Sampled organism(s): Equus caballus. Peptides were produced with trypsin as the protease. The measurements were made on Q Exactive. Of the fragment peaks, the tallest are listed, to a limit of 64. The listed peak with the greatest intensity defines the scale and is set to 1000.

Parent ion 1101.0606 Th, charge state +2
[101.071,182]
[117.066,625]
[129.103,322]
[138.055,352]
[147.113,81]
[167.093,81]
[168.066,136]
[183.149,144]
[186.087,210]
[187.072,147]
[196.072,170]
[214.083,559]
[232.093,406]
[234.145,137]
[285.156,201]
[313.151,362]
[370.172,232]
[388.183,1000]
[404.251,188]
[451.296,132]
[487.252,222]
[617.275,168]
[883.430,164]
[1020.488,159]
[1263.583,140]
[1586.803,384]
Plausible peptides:
- (cam)-SSVGVQPILNEHTFC(cam)AGLSK - 75%
Precursor neutral mass: 2200.107 Da
Fragment annotation: 147.11: y1, 234.15: y2, 404.25: y4, 883.43: y8, 1020.49: y9, 1263.58: y11, 1586.80: y14, 232.09: b2, 388.18: b4, 487.25: b5, 129.10: y1-H2O, 214.08: b2-H2O, 313.15: b3-H2O, 370.17: b4-H2O, 117.07: a1, 285.16: internal GVQ, 101.07: Imm-Q